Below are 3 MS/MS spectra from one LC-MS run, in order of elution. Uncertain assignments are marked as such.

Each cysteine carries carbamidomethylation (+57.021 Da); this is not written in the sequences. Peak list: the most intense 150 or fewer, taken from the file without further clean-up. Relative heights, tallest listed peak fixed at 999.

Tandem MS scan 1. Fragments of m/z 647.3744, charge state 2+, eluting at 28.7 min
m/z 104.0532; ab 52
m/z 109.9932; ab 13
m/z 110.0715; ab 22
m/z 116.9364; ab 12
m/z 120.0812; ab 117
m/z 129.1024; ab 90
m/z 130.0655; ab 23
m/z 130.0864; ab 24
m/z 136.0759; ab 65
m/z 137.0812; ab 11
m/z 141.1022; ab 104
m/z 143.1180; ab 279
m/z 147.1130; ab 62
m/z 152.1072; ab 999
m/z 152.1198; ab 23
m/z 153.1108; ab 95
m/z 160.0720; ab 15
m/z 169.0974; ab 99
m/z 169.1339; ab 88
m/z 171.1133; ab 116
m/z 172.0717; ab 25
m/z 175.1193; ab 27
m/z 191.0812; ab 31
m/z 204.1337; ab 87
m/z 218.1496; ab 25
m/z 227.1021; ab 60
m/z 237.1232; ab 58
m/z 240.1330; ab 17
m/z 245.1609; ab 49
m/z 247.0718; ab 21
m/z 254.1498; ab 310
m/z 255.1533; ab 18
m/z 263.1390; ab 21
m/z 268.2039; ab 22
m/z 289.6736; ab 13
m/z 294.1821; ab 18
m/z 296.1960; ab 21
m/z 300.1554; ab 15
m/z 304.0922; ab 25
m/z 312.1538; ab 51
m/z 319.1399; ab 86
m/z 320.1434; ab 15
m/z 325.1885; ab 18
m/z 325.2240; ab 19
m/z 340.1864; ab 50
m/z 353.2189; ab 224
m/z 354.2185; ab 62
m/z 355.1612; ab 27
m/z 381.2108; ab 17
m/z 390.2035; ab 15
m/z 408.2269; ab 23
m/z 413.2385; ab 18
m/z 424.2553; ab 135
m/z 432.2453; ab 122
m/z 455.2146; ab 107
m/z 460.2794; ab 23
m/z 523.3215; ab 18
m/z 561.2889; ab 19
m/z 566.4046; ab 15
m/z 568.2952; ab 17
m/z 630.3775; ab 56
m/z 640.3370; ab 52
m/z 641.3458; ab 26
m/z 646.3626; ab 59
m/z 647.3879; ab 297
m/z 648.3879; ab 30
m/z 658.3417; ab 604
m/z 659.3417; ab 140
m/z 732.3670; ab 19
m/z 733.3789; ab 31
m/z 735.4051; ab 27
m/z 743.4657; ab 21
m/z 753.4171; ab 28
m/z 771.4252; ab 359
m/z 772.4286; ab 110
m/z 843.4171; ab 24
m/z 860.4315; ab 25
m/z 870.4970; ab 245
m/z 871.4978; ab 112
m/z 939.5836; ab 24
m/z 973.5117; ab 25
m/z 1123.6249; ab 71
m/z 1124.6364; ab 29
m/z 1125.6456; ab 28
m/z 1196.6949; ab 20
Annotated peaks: 147.1130: y1; 218.1496: y2; 460.2794: y4; 630.3775: y6; 743.4657: y7; 939.5836: y8; 1196.6949: y11; 169.0974: b2; 240.1330: b3; 355.1612: b4; 735.4051: b7; 129.1024: y1-H2O; 130.0864: y1-NH3; 141.1022: a2
Assignment: PAADK[Crotonyl]LAVELAK (toss-up, 40%)

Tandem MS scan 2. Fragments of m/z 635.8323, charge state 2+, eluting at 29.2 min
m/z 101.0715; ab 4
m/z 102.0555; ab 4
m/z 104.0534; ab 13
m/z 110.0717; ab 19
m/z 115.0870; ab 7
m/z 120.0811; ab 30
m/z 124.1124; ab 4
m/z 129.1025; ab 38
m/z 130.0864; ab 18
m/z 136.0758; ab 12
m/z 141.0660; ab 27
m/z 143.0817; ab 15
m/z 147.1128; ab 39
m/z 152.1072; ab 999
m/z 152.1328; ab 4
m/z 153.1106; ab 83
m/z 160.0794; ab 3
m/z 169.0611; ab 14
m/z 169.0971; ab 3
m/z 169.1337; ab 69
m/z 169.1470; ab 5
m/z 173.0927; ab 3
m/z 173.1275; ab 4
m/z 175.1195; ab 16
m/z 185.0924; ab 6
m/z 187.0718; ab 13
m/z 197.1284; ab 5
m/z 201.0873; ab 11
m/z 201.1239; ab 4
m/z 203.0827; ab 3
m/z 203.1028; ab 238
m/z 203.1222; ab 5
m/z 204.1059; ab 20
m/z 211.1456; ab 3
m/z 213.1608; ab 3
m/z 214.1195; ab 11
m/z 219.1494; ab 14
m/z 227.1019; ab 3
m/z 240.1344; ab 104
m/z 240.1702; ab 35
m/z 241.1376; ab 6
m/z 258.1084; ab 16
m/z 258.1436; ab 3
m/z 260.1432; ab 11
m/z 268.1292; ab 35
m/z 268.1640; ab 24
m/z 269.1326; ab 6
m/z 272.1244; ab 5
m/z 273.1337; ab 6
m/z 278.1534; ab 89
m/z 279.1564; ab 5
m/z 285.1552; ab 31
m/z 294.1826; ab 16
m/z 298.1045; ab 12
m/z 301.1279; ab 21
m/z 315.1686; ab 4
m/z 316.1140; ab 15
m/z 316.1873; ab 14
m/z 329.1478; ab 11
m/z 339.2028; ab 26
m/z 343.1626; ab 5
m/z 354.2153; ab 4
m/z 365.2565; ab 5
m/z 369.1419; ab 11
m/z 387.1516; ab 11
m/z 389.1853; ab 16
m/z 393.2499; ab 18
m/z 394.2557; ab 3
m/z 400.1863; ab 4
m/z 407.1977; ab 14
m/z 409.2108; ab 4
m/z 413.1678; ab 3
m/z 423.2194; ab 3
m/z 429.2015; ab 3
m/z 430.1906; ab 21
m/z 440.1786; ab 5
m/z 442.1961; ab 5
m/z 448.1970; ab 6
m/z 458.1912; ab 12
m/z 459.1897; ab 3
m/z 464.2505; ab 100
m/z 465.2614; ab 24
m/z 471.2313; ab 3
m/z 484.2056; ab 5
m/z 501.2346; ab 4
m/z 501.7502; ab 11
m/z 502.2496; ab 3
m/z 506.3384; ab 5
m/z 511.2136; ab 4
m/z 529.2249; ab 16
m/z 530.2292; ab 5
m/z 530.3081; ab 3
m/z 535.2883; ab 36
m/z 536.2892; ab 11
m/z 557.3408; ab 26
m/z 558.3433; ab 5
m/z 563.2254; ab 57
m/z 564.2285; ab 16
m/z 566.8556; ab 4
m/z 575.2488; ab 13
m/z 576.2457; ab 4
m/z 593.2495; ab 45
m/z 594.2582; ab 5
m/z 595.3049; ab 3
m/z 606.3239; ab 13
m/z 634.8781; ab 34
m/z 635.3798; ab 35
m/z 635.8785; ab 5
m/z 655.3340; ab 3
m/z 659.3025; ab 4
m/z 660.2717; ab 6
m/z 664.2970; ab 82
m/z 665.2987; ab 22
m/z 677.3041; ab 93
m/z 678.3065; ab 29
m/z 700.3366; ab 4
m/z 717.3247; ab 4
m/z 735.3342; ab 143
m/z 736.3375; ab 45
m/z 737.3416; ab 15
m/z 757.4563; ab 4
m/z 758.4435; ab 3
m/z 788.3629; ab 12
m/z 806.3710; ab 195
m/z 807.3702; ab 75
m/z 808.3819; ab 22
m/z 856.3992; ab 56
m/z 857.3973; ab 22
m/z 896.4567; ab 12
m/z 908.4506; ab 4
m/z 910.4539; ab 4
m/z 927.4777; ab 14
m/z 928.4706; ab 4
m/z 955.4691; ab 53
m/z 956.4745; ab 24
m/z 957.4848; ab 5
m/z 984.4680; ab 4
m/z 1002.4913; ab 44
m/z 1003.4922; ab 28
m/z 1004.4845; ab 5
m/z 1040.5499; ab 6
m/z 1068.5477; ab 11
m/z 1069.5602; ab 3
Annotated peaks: 203.1028: y2; 316.1873: y3; 301.1279: b2; 448.1970: b3; 563.2254: b4; 660.2717: b5; 856.3992: b6; 955.4691: b7; 1068.5477: b8; 185.0924: y2-H2O; 430.1906: b3-H2O; 273.1337: a2; 927.4777: a7; 1040.5499: a8; 110.0717: imm H; 120.0811: imm F; 136.0758: imm Y; 204.1059: y2 M+1; 564.2285: b4 M+1; 857.3973: b6 M+1; 956.4745: b7 M+1; 957.4848: b7 M+2; 1069.5602: b8 M+1
Assignment: HYFDPK[Crotonyl]VIPS (very likely, 90%)

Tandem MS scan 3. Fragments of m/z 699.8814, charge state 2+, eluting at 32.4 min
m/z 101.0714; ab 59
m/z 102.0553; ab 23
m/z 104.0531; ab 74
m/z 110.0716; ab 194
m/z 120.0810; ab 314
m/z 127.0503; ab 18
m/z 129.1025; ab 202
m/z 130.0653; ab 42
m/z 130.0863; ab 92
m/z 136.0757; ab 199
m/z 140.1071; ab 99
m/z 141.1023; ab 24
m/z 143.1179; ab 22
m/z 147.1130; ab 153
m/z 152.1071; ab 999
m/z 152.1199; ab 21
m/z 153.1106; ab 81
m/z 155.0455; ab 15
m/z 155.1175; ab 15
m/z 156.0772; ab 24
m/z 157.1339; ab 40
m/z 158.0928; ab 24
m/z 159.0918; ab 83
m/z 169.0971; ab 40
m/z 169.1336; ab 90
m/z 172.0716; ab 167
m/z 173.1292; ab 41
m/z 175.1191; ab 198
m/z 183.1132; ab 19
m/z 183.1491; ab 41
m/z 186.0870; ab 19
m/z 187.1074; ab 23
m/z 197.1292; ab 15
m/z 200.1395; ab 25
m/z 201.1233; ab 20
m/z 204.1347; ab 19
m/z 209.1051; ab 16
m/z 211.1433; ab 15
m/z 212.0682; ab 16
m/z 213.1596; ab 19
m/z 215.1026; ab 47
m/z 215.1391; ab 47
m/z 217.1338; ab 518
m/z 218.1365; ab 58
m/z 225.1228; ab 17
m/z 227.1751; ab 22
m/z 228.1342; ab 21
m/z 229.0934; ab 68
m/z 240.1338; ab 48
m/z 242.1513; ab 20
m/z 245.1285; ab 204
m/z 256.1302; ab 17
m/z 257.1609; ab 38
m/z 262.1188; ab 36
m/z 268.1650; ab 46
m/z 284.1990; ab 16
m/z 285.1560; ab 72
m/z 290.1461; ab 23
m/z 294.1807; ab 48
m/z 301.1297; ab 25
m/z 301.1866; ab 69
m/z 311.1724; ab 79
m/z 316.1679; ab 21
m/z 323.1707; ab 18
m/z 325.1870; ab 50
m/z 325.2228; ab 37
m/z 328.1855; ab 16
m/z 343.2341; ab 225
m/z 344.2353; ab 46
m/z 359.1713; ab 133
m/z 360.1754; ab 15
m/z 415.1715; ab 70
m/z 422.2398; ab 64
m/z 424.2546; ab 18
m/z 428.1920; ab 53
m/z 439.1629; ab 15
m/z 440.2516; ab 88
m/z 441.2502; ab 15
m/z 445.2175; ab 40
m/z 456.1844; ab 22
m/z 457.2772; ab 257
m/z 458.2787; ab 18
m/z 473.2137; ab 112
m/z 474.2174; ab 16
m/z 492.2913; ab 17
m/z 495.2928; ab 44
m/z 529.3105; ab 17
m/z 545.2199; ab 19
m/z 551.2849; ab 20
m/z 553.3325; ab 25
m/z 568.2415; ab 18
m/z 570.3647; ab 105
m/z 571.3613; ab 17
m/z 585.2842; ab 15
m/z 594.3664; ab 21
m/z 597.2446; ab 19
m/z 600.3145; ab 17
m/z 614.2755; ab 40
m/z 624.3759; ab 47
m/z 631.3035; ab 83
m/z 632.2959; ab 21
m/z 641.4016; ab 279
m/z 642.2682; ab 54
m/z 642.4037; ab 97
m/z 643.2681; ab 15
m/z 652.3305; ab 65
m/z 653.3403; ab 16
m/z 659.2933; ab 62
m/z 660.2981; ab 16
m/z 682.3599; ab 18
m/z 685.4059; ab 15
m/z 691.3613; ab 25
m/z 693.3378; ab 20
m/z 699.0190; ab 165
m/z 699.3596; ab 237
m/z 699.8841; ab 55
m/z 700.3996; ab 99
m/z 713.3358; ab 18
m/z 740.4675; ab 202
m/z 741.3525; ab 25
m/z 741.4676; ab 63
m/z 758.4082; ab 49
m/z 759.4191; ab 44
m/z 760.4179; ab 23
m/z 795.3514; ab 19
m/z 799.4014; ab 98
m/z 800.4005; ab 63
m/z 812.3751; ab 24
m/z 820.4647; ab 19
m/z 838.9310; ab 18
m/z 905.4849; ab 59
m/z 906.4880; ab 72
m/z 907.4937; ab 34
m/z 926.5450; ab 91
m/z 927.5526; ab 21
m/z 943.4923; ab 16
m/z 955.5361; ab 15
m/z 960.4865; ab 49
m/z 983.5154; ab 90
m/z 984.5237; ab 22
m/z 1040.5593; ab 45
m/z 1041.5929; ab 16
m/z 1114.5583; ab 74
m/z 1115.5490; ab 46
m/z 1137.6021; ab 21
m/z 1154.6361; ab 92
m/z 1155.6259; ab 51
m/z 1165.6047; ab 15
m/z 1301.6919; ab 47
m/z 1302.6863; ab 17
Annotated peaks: 147.1130: y1; 343.2341: y2; 457.2772: y3; 570.3647: y4; 641.4016: y5; 740.4675: y6; 926.5450: y7; 1154.6361: y9; 1301.6919: y10; 245.1285: b2; 359.1713: b3; 473.2137: b4; 659.2933: b5; 129.1025: y1-H2O; 130.0863: y1-NH3; 325.2228: y2-H2O; 440.2516: y3-NH3; 553.3325: y4-NH3; 624.3759: y5-NH3; 1137.6021: y9-NH3; 456.1844: b4-NH3; 642.2682: b5-NH3; 812.3751: b7-NH3; 217.1338: a2; 445.2175: a4; 631.3035: a5; 691.3613: prec-NH3^2+; 699.8841: prec^2+; 200.1395: int LN-CO; 228.1342: int LN; 229.0934: int NN; 262.1188: int FN; 284.1990: int VAL; 301.1297: int NW; 311.1724: int NK[Crotonyl]; 415.1715: int NNW; 424.2546: int LNK[Crotonyl]; 495.2928: int ALNK[Crotonyl]; 120.0810: imm F; 159.0918: imm W; 218.1365: a2 M+1; 344.2353: y2 M+1; 360.1754: b3 M+1; 458.2787: y3 M+1; 474.2174: b4 M+1; 642.4037: y5 M+1; 643.2681: b5-NH3 M+1; 660.2981: b5 M+1; 741.4676: y6 M+1; 927.5526: y7 M+1; 1302.6863: y10 M+1
Assignment: PFNNWVALNK[Crotonyl]K (very likely, 90%)

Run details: The material is from Escherichia coli. Sample conditions: material: whole-cell protein; genotype: wild type; extract: crotonyl-lysine peptide enrichment. The proteins had been digested by trypsin. Instrument = Q Exactive; fragmentation = HCD.